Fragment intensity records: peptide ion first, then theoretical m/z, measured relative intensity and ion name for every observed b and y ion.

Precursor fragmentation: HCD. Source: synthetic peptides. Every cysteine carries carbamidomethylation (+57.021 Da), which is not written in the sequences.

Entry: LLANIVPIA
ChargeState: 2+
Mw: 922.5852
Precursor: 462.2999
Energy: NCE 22
x: [203.139, 227.175, 300.192, 399.260, 525.340, 624.408, 721.461, 834.545]
abundance: [8, 11, 100, 15, 26, 75, 45, 15]
ion: ["y2", "b2", "y3", "y4", "b5", "b6", "b7", "b8"]

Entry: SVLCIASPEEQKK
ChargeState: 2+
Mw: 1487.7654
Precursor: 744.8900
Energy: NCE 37
x: [147.113, 187.108, 275.208, 300.192, 403.266, 460.222, 532.309, 758.404, 845.436, 916.473, 1029.557, 1189.588]
abundance: [32, 100, 14, 38, 17, 23, 17, 83, 62, 93, 34, 37]
ion: ["y1", "b2", "y2", "b3", "y3", "b4", "y4", "y6", "y7", "y8", "y9", "y10"]

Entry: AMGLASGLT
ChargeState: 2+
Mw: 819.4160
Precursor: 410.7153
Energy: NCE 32
x: [120.066, 203.085, 233.150, 260.106, 373.190, 448.240, 588.281, 701.365]
abundance: [100, 16, 5, 28, 5, 4, 7, 7]
ion: ["y1", "b2", "y2", "b3", "b4", "y5", "b7", "b8"]

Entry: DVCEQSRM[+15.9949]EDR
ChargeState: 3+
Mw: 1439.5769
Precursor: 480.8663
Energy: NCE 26
x: [175.119, 215.103, 290.146, 375.133, 405.182, 469.211, 533.733, 613.748]
abundance: [4, 9, 2, 2, 2, 9, 22, 100]
ion: ["y1", "b2", "y2", "b3", "y6²⁺", "y7²⁺", "y8²⁺", "y9²⁺"]

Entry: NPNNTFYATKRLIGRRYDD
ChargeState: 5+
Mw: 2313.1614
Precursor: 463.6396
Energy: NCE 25
x: [134.045, 212.103, 326.146, 431.246, 440.189, 464.928, 488.607, 530.951, 541.237, 542.962, 582.318, 591.985, 625.667, 663.682, 688.305, 701.696]
abundance: [6, 2, 1, 1, 3, 5, 27, 4, 10, 100, 1, 23, 1, 1, 1, 1]
ion: ["y1", "b2", "b3", "y10³⁺", "b4", "y11³⁺", "y12³⁺", "b14³⁺", "b5", "y13³⁺", "y9²⁺", "y14³⁺", "y15³⁺", "y16³⁺", "b6", "y17³⁺"]

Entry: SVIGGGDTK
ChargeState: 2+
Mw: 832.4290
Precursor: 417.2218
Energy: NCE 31
x: [147.113, 187.108, 248.160, 363.187, 420.209, 477.230, 534.252, 647.336, 746.404]
abundance: [14, 63, 44, 2, 2, 18, 100, 96, 2]
ion: ["y1", "b2", "y2", "y3", "y4", "y5", "y6", "y7", "y8"]

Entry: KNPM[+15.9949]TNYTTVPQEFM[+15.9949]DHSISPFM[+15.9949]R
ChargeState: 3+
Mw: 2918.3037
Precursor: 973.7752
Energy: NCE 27
x: [175.119, 243.145, 495.745, 566.276, 653.308, 700.310, 766.392, 853.424, 865.387, 877.387, 966.435, 977.445, 990.483, 1027.969, 1067.483, 1077.467, 1134.009, 1166.551, 1177.525, 1217.046, 1339.090, 1753.767]
abundance: [6, 11, 10, 23, 22, 12, 14, 13, 9, 100, 7, 11, 8, 13, 8, 7, 7, 43, 10, 13, 28, 11]
ion: ["y1", "b2", "y8²⁺", "y4", "y5", "y11²⁺", "y6", "y7", "b7", "y14²⁺", "b8", "y16²⁺", "y8", "y17²⁺", "b9", "b18²⁺", "b19²⁺", "b10", "b20²⁺", "y20²⁺", "y22²⁺", "y14"]

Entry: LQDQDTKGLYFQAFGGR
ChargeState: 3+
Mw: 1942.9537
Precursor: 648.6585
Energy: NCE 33
x: [175.119, 218.619, 232.140, 242.150, 289.162, 357.177, 391.701, 436.230, 443.717, 473.233, 485.235, 507.267, 558.285, 600.262, 622.333, 635.326, 672.857, 701.310, 730.370, 782.394, 794.399, 829.405, 851.913, 886.427, 915.942, 945.458, 999.511, 1058.542, 1115.563, 1162.574, 1243.658, 1309.642, 1344.706, 1459.733]
abundance: [9, 3, 5, 47, 32, 12, 1, 54, 1, 2, 3, 100, 1, 4, 15, 64, 15, 2, 12, 70, 8, 1, 39, 8, 4, 48, 7, 13, 68, 4, 10, 1, 5, 3]
ion: ["y1", "y4²⁺", "y2", "b2", "y3", "b3", "y7²⁺", "y4", "b8²⁺", "y8²⁺", "b4", "y5", "y10²⁺", "b5", "y11²⁺", "y6", "y12²⁺", "b6", "y13²⁺", "y7", "y14²⁺", "b7", "y15²⁺", "b8", "y16²⁺", "y8", "b9", "y9", "y10", "b10", "y11", "b11", "y12", "y13"]

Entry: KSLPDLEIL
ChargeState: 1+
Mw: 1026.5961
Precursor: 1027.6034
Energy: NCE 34
x: [132.102, 216.134, 245.186, 329.218, 541.298, 654.382, 699.392, 783.425, 812.476, 896.509]
abundance: [5, 8, 11, 39, 78, 42, 98, 100, 10, 59]
ion: ["y1", "b2", "y2", "b3", "b5", "b6", "y6", "b7", "y7", "b8"]

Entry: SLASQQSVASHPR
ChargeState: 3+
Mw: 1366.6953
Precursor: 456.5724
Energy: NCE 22
x: [201.123, 272.160, 284.154, 377.204, 409.231, 441.233, 496.263, 505.262, 548.773, 548.778, 567.300, 584.297, 640.839, 666.368, 753.400, 881.459]
abundance: [22, 6, 1, 1, 1, 3, 5, 5, 26, 26, 5, 100, 1, 2, 3, 2]
ion: ["b2", "b3", "y5²⁺", "y7²⁺", "y3", "y8²⁺", "y4", "y9²⁺", "b11²⁺", "y10²⁺", "y5", "y11²⁺", "y12²⁺", "y6", "y7", "y8"]